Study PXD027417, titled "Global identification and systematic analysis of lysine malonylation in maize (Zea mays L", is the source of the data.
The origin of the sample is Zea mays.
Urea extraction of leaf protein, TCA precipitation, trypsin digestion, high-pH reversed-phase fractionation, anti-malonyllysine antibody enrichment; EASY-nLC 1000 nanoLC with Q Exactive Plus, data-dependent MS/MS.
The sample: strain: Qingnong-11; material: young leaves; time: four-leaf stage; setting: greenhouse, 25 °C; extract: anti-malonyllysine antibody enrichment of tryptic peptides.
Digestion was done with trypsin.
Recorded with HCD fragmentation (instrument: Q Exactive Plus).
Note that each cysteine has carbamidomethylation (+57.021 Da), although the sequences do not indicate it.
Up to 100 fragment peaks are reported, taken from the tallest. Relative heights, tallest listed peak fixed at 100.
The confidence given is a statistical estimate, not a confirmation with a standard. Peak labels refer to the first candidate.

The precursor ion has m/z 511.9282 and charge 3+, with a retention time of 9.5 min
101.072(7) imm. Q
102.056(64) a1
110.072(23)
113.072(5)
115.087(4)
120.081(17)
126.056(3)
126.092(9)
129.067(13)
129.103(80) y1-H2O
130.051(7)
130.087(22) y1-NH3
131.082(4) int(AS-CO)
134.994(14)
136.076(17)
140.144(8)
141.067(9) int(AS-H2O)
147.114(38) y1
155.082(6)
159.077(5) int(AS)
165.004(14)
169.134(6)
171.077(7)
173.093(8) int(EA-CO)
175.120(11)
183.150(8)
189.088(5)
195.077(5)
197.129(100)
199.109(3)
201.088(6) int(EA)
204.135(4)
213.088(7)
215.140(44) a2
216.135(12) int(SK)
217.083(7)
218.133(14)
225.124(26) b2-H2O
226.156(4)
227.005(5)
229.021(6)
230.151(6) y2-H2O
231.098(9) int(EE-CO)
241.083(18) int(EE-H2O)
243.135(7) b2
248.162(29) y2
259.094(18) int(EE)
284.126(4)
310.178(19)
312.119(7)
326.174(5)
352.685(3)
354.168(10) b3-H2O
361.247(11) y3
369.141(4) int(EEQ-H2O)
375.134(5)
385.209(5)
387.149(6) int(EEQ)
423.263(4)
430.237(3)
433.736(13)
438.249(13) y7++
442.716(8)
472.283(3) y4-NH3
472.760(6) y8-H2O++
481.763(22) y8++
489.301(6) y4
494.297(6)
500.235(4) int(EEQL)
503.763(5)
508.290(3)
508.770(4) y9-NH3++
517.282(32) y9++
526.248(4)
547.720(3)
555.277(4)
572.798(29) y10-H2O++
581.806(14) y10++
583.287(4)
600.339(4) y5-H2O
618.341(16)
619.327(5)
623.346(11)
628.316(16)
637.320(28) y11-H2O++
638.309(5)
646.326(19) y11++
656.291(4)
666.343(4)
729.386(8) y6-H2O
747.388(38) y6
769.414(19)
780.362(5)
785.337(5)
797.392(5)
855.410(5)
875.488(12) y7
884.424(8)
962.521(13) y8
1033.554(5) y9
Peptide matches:
1. ELEEASKEEQLTK: 99%
Modified residues: none | Precursor error: +3.8 ppm | Share of listed intensity explained: 56% | Backbone bonds with an ion: 10 of 12 | Observed mass: 1532.763 Da | Stretches of unproven order: E1-L2